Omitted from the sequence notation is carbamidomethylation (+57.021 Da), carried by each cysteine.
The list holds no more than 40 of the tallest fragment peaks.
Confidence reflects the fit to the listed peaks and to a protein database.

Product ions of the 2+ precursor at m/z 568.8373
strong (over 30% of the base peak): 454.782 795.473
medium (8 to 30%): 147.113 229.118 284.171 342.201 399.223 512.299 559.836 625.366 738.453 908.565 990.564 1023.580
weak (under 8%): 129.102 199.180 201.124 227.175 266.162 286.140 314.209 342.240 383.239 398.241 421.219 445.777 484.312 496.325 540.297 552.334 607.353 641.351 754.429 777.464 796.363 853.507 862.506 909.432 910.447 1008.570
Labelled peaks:
- y8(2+), 454.782
- y7, 795.473
- b2, 229.118
- y5, 625.366
- y8, 908.565
- parent-H2O(2+), 559.836
- y2, 284.171
- y6, 738.453
- b3, 342.201
- b4, 399.223
- y1, 147.113
- b9, 990.564
- y9, 1023.580
- y4, 496.325
- a2, 201.124
- b8, 853.507
- b6, 641.351
- y3, 383.239
- a3, 314.209
- b7, 754.429
- y7(2+), 398.241
- y5-H2O, 607.353
- y7-H2O, 777.464
- internal-DIG, 286.140
- y2-H2O, 266.162
- y8-H2O(2+), 445.777
- y1-H2O, 129.102
Top candidate: LDIGLELVHK
Probability correct: 0.99
Formula: C52H89N13O15
Backbone bonds with an ion: 9 of 9

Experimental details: Sample conditions: run type: standard. Fragmentation type: HCD. Sample: chemically synthesised peptides.